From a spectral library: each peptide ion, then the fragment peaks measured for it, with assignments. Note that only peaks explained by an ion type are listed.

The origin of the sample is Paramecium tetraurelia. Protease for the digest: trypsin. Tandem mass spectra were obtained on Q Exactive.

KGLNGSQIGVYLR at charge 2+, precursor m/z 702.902
136.077 , 730 (imm. Y)
175.119 , 310 (y1)
186.125 , 97 (b2)
299.207 , 115 (b3)
451.270 , 251 (y3)
607.354 , 535 (y5)
685.364 , 101 (b7)
694.384 , 570 (precursor-17^2)
720.442 , 306 (y6)
848.495 , 94 (y7)
935.526 , 230 (y8)
992.549 , 712 (y9)
1089.569 , 144 (y10-17)
1106.595 , 1000 (y10)
1276.703 , 798 (y12)
Confidence: confident